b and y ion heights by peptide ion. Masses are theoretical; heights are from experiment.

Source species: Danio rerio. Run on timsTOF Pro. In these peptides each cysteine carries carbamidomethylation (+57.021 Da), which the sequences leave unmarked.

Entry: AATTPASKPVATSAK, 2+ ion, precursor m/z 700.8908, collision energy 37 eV
[305.18, 53] y3
[477.27, 46] y5
[673.39, 53] y7
[728.39, 59] b8
[801.48, 37] y8
[888.51, 80] y9
[924.51, 44] b10
[959.55, 100] y10
[995.55, 24] b11
[1056.60, 49] y11
[1096.60, 20] b12
[1157.65, 66] y12
[1258.70, 34] y13

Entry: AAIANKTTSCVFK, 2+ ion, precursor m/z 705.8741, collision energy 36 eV
[294.18, 49] y2
[327.20, 100] b4
[393.25, 43] y3
[553.28, 12] y4
[640.31, 20] y5
[670.39, 10] b7
[741.36, 10] y6
[842.41, 24] y7
[1018.50, 42] b10
[1117.57, 10] b11

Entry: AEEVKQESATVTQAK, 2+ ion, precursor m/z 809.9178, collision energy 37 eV
[330.13, 100] b3
[429.20, 38] b4
[447.26, 65] y4
[546.32, 12] y5
[557.29, 47] b5
[647.37, 8] y6
[685.35, 42] b6
[718.41, 38] y7
[805.44, 53] y8
[814.39, 20] b7
[934.48, 27] y9
[972.46, 22] b9
[1062.54, 18] y10
[1073.51, 22] b10
[1190.64, 9] y11
[1418.75, 36] y13

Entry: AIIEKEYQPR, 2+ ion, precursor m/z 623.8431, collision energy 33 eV
[272.17, 14] y2
[298.21, 19] b3
[400.23, 36] y3
[427.26, 19] b4
[555.35, 41] b5
[563.29, 64] y4
[684.39, 9] b6
[692.34, 100] y5
[820.43, 32] y6
[949.47, 47] y7
[975.51, 7] b8
[1062.56, 7] y8
[1072.57, 18] b9

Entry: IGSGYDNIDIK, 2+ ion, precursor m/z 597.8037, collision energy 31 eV
[260.20, 100] y2
[315.17, 75] b4
[375.22, 60] y3
[478.23, 74] b5
[488.31, 68] y4
[593.26, 66] b6
[602.35, 22] y5
[707.30, 85] b7
[717.38, 66] y6
[880.44, 29] y7
[935.41, 28] b9
[937.46, 28] y8
[1024.49, 14] y9
[1048.49, 15] b10
[1081.52, 83] y10

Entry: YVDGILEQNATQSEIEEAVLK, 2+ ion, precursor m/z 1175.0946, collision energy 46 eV
[260.20, 39] y2
[359.27, 39] y3
[378.17, 66] b3
[430.30, 16] y4
[435.19, 41] b4
[548.27, 100] b5
[559.34, 36] y5
[661.36, 64] b6
[688.39, 43] y6
[790.40, 85] b7
[801.47, 30] y7
[918.46, 16] b8
[1246.65, 18] y11

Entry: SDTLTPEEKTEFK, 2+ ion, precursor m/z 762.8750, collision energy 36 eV
[294.18, 28] y2
[304.11, 75] b3
[417.20, 10] b4
[423.22, 23] y3
[518.25, 100] b5
[524.27, 5] y4
[615.30, 18] b6
[652.37, 39] y5
[781.41, 38] y6
[910.45, 16] y7
[1007.50, 84] y8
[1108.55, 40] y9
[1221.64, 14] y10
[1231.57, 20] b11
[1378.64, 5] b12

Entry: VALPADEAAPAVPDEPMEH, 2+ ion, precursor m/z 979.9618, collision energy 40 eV
[284.20, 66] b3
[285.12, 9] y2
[381.25, 32] b4
[452.29, 54] b5
[513.21, 63] y4
[567.31, 24] b6
[642.26, 20] y5
[696.36, 55] b7
[767.39, 100] b8
[838.43, 45] b9
[854.33, 65] y7
[935.48, 57] b10
[953.40, 53] y8
[1006.52, 30] b11
[1024.44, 29] y9
[1105.59, 27] b12
[1121.49, 23] y10
[1192.53, 11] y11
[1263.57, 44] y12